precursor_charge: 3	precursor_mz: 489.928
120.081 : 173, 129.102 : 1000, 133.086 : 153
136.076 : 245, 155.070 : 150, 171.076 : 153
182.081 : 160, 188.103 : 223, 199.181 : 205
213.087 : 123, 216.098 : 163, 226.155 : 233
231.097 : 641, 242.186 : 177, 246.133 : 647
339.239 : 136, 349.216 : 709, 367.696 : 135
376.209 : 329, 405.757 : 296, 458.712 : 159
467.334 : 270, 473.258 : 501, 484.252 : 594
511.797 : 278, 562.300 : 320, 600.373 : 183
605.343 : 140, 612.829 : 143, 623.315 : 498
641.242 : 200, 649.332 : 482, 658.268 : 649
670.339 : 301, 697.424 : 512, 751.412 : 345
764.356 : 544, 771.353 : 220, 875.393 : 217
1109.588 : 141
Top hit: KDDSPDLPKLKPD
Posterior probability: 99%
Elemental formula: C64H106N16O23
Calculated monoisotopic mass: 1466.7617 Da
Backbone bonds with an ion: 8 of 12
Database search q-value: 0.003
Source protein: Albumin (ALB, P02769)
Position in protein: 130-142
Species: Bos taurus
Assigned peaks:
231.097 y2
600.373 y5
697.424 y6
349.216 y6²⁺
405.757 y7²⁺
511.797 y9²⁺
612.829 y11²⁺
670.339 y12²⁺
658.268 b6
771.353 b7
1109.588 b10
213.087 y2-H2O
171.076 b3-H2O²⁺
641.242 b6-NH3
484.252 prec-NH3³⁺
226.155 internal PK
242.186 internal KL
339.239 internal LPK
467.334 internal PKLK

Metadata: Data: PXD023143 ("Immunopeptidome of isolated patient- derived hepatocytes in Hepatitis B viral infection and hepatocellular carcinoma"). organism=Homo sapiens. Experimental condition: extract: HLA-I bound peptides (immunoprecipitation). Take into account that no protease digestion was applied to these peptides. The peptide ions were fragmented by HCD; the mass spectrometer was Orbitrap Fusion Lumos.